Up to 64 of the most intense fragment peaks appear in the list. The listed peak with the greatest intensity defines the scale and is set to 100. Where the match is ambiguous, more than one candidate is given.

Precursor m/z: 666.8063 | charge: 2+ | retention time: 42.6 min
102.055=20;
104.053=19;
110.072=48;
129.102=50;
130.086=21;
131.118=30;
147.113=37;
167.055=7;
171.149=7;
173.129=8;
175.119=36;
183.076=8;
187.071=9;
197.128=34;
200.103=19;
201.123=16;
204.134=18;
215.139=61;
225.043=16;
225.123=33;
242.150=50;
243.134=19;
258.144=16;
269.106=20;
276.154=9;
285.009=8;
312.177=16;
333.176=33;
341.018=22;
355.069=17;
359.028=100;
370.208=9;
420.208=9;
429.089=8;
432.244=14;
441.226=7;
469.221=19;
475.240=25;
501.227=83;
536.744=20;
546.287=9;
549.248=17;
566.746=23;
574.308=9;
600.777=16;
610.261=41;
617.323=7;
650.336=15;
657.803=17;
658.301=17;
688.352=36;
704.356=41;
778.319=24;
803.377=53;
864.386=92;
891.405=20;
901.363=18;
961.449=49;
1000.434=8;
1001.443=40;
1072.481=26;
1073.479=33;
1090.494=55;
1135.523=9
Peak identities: y1 +K = 147.113, y2 +E = 276.154, y3 +G = 333.176, y4 +V = 432.244, y5 +N = 546.287, y6 +A = 617.323, y7 +S = 704.356, y8 +C[Carbamidomethyl] = 864.386, y9 +H = 1001.443, y9++ = 501.227, y10++ +M = 566.746, y11++ +S = 610.261, b2 +LS = 201.123, b4 +MH = 469.221, b8 = 901.363, b9 +V = 1000.434, y1-H2O = 129.102, y1-NH3 = 130.086, y2-H2O = 258.144, a2 = 173.129, a4 = 441.226, p-H2O++ = 657.803, Imm-E = 102.055, Imm-M = 104.053, Imm-H = 110.072, p-H2O++ isotope = 658.301
Possible peptides:
* LSMHC[Carbamidomethyl]SANVGEK: very strong, 99%
Modifications: carbamidomethylation on C5; Elemental formula: C53H89N17O19S2; Backbone bonds with an ion: 11 of 11; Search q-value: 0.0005; Residues the ladder does not order: none

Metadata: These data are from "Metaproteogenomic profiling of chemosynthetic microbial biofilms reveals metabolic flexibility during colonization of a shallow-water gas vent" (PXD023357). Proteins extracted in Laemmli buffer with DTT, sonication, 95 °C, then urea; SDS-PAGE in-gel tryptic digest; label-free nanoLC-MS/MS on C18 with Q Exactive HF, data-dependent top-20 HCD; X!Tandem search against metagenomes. Experimental condition: organism: microbial mat metagenome (Epsilon- and Gammaproteobacteria); material: filamentous microbial biofilm; setting: shallow-water marine gas vent, about 3 m depth; extract: total protein, Laemmli buffer and urea, in-gel trypsin digest; method: label-free nanoLC-MS/MS, C18, Q Exactive HF, data-dependent acquisition. Digestion was done with trypsin.